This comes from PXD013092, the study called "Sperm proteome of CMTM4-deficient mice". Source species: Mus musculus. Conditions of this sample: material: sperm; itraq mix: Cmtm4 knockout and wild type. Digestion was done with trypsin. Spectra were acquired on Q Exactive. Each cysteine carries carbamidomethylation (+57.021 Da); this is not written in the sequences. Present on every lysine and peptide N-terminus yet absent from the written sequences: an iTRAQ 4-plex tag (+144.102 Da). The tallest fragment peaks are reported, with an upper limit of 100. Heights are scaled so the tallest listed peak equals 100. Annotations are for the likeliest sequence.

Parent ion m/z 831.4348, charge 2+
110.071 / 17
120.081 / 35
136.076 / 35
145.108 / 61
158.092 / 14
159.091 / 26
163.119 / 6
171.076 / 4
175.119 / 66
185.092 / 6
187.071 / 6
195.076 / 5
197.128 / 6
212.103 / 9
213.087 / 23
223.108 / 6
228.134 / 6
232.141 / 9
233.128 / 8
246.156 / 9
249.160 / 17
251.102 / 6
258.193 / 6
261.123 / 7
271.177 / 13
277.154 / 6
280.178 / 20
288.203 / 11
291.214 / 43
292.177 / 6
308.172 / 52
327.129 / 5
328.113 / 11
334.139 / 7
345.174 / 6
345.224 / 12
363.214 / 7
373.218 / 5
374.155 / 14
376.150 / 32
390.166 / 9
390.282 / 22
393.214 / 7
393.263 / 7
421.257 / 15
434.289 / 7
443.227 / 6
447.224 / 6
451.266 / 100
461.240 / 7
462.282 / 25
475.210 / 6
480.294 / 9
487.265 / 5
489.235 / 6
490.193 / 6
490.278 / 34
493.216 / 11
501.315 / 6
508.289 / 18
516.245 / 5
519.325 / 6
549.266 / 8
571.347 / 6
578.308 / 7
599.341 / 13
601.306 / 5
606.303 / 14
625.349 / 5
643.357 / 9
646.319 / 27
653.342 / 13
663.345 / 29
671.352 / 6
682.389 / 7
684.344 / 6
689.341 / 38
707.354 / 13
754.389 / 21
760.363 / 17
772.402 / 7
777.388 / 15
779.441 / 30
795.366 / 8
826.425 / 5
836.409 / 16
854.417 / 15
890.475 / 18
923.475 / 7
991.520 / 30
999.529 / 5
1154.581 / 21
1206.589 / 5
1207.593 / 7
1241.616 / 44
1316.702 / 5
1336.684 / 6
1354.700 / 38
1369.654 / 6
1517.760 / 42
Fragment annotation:
ion	m/z
y1	175.119
y2	288.203
y3	451.266
y5	663.345
y6	777.388
y7	890.475
y8	991.520
y9	1154.581
y10	1241.616
y11	1354.700
b1	308.172
b2	421.257
b3	508.289
b4	671.352
b5	772.402
b7	999.529
y1-NH3	158.092
y2-NH3	271.177
y4-NH3	549.266
y5-NH3	646.319
y6-NH3	760.363
y11-H2O	1336.684
b3-H2O	490.278
b4-H2O	653.342
b5-H2O	754.389
a1	280.178
a2	393.263
a3	480.294
a4	643.357
int PD-CO	185.092
int NP	212.103
int PD	213.087
int SY-CO	223.108
int LN	228.134
int YI-CO	249.160
int SY	251.102
int YI	277.154
int NPD	327.129
int PDY	376.150
int PDYI	489.235
int NPDY	490.193
Y immonium	136.076
intact tag	145.108
Sequence: YLSYTLNPDYIR
How sure: 0.99
Chemical formula: C75[13C]3H116N17[15N]O22; Monoisotopic mass: 1660.8583 Da; Intensity explained: 58%; Bonds covered: 10 of 11; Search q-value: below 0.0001; From protein: Aminopeptidase N (Anpep, P97449); Position in protein: 843-854; Neutral mass: 1660.855 Da